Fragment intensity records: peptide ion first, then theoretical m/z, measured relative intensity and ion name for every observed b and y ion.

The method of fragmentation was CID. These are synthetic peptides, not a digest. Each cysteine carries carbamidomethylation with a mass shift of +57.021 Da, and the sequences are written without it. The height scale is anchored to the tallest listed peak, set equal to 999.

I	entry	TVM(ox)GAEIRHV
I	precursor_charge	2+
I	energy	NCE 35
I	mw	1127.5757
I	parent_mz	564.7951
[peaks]
	201.123;33 (b2)
	255.145;43 (y2)
	327.190;2 (y5²⁺)
	348.159;30 (b3)
	362.709;3 (y6²⁺)
	391.219;9 (y7²⁺)
	405.180;22 (b4)
	411.246;123 (y3)
	464.737;999 (y8²⁺)
	476.217;24 (b5)
	506.256;220 (b9²⁺)
	514.271;60 (y9²⁺)
	524.330;166 (y4)
	605.260;23 (b6)
	653.373;128 (y5)
	718.344;17 (b7)
	724.410;43 (y6)
	781.432;232 (y7)
	874.445;70 (b8)
	928.467;161 (y8)
	1011.504;5 (b9)
	1027.535;1 (y9)

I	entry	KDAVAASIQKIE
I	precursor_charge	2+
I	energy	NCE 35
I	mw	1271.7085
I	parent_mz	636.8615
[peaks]
	244.129;78 (b2)
	261.145;91 (y2)
	315.166;55 (b3)
	322.174;1 (b7²⁺)
	359.211;2 (y6²⁺)
	378.716;4 (b8²⁺)
	389.239;116 (y3)
	414.235;90 (b4)
	430.248;1 (y8²⁺)
	442.745;9 (b9²⁺)
	485.272;106 (b5)
	506.793;80 (b10²⁺)
	515.301;6 (y10²⁺)
	517.298;63 (y4)
	556.309;187 (b6)
	563.335;999 (b11²⁺)
	630.382;12 (y5)
	643.341;34 (b7)
	717.414;167 (y6)
	756.425;177 (b8)
	788.451;165 (y7)
	859.488;275 (y8)
	884.484;413 (b9)
	958.557;51 (y9)
	1012.579;323 (b10)
	1029.594;101 (y10)
	1125.663;34 (b11)
	1144.621;153 (y11)

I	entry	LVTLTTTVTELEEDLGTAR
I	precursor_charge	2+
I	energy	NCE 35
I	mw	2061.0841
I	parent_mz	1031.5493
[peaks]
	314.207;55 (b3)
	347.204;77 (y3)
	404.225;244 (y4)
	427.292;50 (b4)
	502.256;19 (y9²⁺)
	517.309;145 (y5)
	528.339;52 (b5)
	617.302;43 (y11²⁺)
	629.387;41 (b6)
	632.336;260 (y6)
	666.836;30 (y12²⁺)
	717.360;50 (y13²⁺)
	730.435;47 (b7)
	761.379;442 (y7)
	818.407;29 (y15²⁺)
	829.503;377 (b8)
	890.421;523 (y8)
	925.473;73 (y17²⁺)
	930.551;59 (b9)
	975.007;84 (y18²⁺)
	1003.505;634 (y9)
	1059.593;56 (b10)
	1132.548;328 (y10)
	1172.677;117 (b11)
	1233.596;999 (y11)
	1301.720;132 (b12)
	1332.664;333 (y12)
	1430.762;58 (b13)
	1433.712;189 (y13)
	1534.760;135 (y14)
	1545.789;93 (b14)
	1635.807;98 (y15)
	1658.874;155 (b15)
	1715.895;41 (b16)
	1748.891;13 (y16)
	1816.943;40 (b17)
	1887.980;32 (b18)

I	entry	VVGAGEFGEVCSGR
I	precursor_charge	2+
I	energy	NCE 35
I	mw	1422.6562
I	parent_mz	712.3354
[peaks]
	232.140;14 (y2)
	256.166;48 (b3)
	319.172;82 (y3)
	327.203;67 (b4)
	382.671;8 (y7²⁺)
	384.224;29 (b5)
	456.206;15 (y8²⁺)
	479.203;399 (y4)
	513.267;131 (b6)
	549.238;49 (y10²⁺)
	578.271;344 (y5)
	584.756;65 (y11²⁺)
	613.267;999 (y12²⁺)
	660.335;246 (b7)
	662.801;191 (y13²⁺)
	707.314;64 (y6)
	717.357;8 (b8)
	764.336;703 (y7)
	846.399;158 (b9)
	911.404;702 (y8)
	945.468;204 (b10)
	1040.447;147 (y9)
	1097.468;417 (y10)
	1105.498;76 (b11)
	1168.505;61 (y11)
	1192.530;14 (b12)
	1225.527;274 (y12)
	1249.552;27 (b13)
	1324.595;2 (y13)

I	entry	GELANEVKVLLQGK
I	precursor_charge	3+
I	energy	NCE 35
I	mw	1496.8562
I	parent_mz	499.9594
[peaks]
	147.113;1 (y1)
	187.071;71 (b2)
	204.134;2 (y2)
	223.142;1 (y4²⁺)
	279.684;4 (y5²⁺)
	300.155;33 (b3)
	329.218;4 (y6²⁺)
	332.193;7 (y3)
	371.193;9 (b4)
	393.266;15 (y7²⁺)
	421.224;9 (b8²⁺)
	442.800;21 (y8²⁺)
	445.277;54 (y4)
	470.759;16 (b9²⁺)
	485.235;4 (b5)
	507.321;4 (y9²⁺)
	527.301;47 (b10²⁺)
	558.361;18 (y5)
	564.343;37 (y10²⁺)
	583.843;5 (b11²⁺)
	599.861;190 (y11²⁺)
	614.278;3 (b6)
	647.872;10 (b12²⁺)
	656.403;999 (y12²⁺)
	676.383;1 (b13²⁺)
	713.346;9 (b7)
	720.925;1 (y13²⁺)
	785.524;1 (y7)
	841.441;5 (b8)
	884.593;1 (y8)
	940.510;9 (b9)
	1053.594;2 (b10)

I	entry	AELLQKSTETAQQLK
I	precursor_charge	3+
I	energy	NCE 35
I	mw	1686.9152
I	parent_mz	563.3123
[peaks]
	201.087;168 (b2)
	260.197;21 (y2)
	294.179;17 (y5²⁺)
	314.171;107 (b3)
	342.208;18 (b6²⁺)
	344.703;40 (y6²⁺)
	385.724;6 (b7²⁺)
	388.255;40 (y3)
	409.224;24 (y7²⁺)
	427.255;205 (b4)
	436.248;38 (b8²⁺)
	459.748;37 (y8²⁺)
	500.769;172 (b9²⁺)
	516.314;183 (y4)
	551.293;999 (b10²⁺)
	555.314;63 (b5)
	586.812;206 (b11²⁺)
	587.351;206 (y5)
	631.341;284 (y11²⁺)
	650.841;56 (b12²⁺)
	683.409;27 (b6)
	687.883;683 (y12²⁺)
	688.399;683 (y6)
	714.870;46 (b13²⁺)
	744.425;980 (y13²⁺)
	770.441;33 (b7)
	771.412;207 (b14²⁺)
	808.946;14 (y14²⁺)
	817.441;79 (y7)
	871.488;42 (b8)
	918.489;13 (y8)
	1000.531;44 (b9)
	1005.521;17 (y9)
	1101.579;7 (b10)
	1172.616;1 (b11)

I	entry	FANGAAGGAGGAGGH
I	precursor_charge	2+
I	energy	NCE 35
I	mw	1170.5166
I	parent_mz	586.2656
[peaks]
	213.098;15 (y2)
	219.113;33 (b2)
	270.120;67 (y3)
	320.644;1 (y9²⁺)
	333.156;50 (b3)
	341.157;30 (y4)
	356.162;1 (y10²⁺)
	390.177;65 (b4)
	391.681;8 (y11²⁺)
	398.178;112 (y5)
	420.191;6 (y12²⁺)
	455.200;323 (y6)
	461.214;146 (b5)
	477.213;322 (y13²⁺)
	512.731;34 (y14²⁺)
	526.237;115 (y7)
	532.251;140 (b6)
	640.280;999 (y9)
	646.294;28 (b8)
	711.317;912 (y10)
	717.331;85 (b9)
	774.353;42 (b10)
	782.354;136 (y11)
	831.374;13 (b11)
	839.375;189 (y12)
	902.411;39 (b12)
	953.418;102 (y13)
	959.433;11 (b13)
	1016.454;15 (b14)
	1024.455;3 (y14)

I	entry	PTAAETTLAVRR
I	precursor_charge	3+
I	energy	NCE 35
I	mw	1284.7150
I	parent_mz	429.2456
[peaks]
	166.114;1 (y2²⁺)
	175.119;24 (y1)
	199.108;83 (b2)
	215.648;4 (y3²⁺)
	251.166;7 (y4²⁺)
	270.145;16 (b3)
	307.708;6 (y5²⁺)
	331.220;4 (y2)
	341.182;11 (b4)
	358.232;5 (y6²⁺)
	408.756;108 (y7²⁺)
	470.225;8 (b5)
	473.277;77 (y8²⁺)
	501.326;11 (y4)
	508.796;157 (y9²⁺)
	544.315;999 (y10²⁺)
	556.309;29 (b11²⁺)
	571.272;2 (b6)
	594.838;557 (y11²⁺)
	614.410;3 (y5)
	672.320;3 (b7)
	715.457;1 (y6)
	785.404;1 (b8)
	856.441;1 (b9)
	945.548;1 (y8)
	1016.585;1 (y9)

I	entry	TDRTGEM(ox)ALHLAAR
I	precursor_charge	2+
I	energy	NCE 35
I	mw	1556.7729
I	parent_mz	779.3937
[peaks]
	246.156;9 (y2)
	317.193;20 (y3)
	373.183;48 (b3)
	376.232;9 (y7²⁺)
	404.169;5 (b7²⁺)
	430.277;37 (y4)
	474.231;16 (b4)
	496.229;9 (b9²⁺)
	514.271;20 (y9²⁺)
	531.252;23 (b5)
	564.759;56 (b10²⁺)
	567.336;44 (y5)
	593.306;19 (y11²⁺)
	621.301;39 (b11²⁺)
	656.819;78 (b12²⁺)
	660.295;208 (b6)
	671.356;999 (y12²⁺)
	680.420;40 (y6)
	692.338;66 (b13²⁺)
	728.870;13 (y13²⁺)
	751.457;94 (y7)
	807.330;13 (b7)
	878.367;9 (b8)
	898.493;95 (y8)
	991.451;26 (b9)
	1027.535;7 (y9)
	1084.557;30 (y10)
	1128.510;17 (b10)
	1185.604;59 (y11)
	1241.594;9 (b11)
	1312.631;4 (b12)
	1341.706;1 (y12)
	1383.669;69 (b13)

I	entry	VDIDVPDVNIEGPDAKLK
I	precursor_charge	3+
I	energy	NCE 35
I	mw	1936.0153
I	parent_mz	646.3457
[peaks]
	215.103;69 (b2)
	230.168;5 (y4²⁺)
	260.197;6 (y2)
	328.187;57 (b3)
	336.208;3 (y6²⁺)
	364.719;9 (y7²⁺)
	388.292;5 (y3)
	429.240;63 (y8²⁺)
	443.214;93 (b4)
	459.329;13 (y4)
	485.782;1 (y9²⁺)
	542.282;282 (b5)
	574.356;8 (y5)
	592.338;12 (y11²⁺)
	639.335;6 (b6)
	649.851;2 (y12²⁺)
	671.409;7 (y6)
	698.378;999 (y13²⁺)
	728.430;26 (y7)
	747.912;246 (y14²⁺)
	754.362;11 (b7)
	805.425;693 (y15²⁺)
	839.420;69 (b16²⁺)
	853.430;27 (b8)
	857.473;16 (y8)
	861.967;781 (y16²⁺)
	895.962;3 (b17²⁺)
	919.481;187 (y17²⁺)
	967.473;6 (b9)
	970.557;1 (y9)
	1080.557;2 (b10)
	1084.600;22 (y10)
	1183.668;1 (y11)

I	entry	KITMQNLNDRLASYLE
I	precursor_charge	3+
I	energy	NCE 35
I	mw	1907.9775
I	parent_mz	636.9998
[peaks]
	242.186;1 (b2)
	261.145;39 (y2)
	343.234;1 (b3)
	358.692;1 (b6²⁺)
	415.234;3 (b7²⁺)
	424.208;18 (y3)
	426.235;2 (y7²⁺)
	472.255;3 (b8²⁺)
	474.274;2 (b4)
	483.748;1 (y8²⁺)
	511.240;37 (y4)
	529.769;1 (b9²⁺)
	582.277;11 (y5)
	597.312;2 (y10²⁺)
	602.333;3 (b5)
	607.819;9 (b10²⁺)
	654.333;2 (y11²⁺)
	664.361;17 (b11²⁺)
	695.361;3 (y6)
	699.880;158 (b12²⁺)
	716.376;3 (b6)
	718.362;1 (y12²⁺)
	743.396;116 (b13²⁺)
	783.883;3 (y13²⁺)
	824.927;519 (b14²⁺)
	829.460;2 (b7)
	834.406;4 (y14²⁺)
	851.462;2 (y7)
	881.469;999 (b15²⁺)
	943.503;1 (b8)
	966.489;2 (y8)
	1058.530;1 (b9)
	1080.532;5 (y9)
	1307.659;1 (y11)
	1327.715;1 (b11)

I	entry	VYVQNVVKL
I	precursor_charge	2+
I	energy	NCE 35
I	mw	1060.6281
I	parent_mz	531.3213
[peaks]
	260.197;454 (y2)
	263.139;334 (b2)
	286.692;1 (y5²⁺)
	359.265;159 (y3)
	362.207;80 (b3)
	400.255;66 (y7²⁺)
	458.334;55 (y4)
	465.774;245 (b8²⁺)
	481.787;77 (y8²⁺)
	490.266;54 (b4)
	572.377;121 (y5)
	604.309;60 (b5)
	700.435;279 (y6)
	703.377;174 (b6)
	799.504;809 (y7)
	802.446;999 (b7)
	930.541;123 (b8)
	962.567;53 (y8)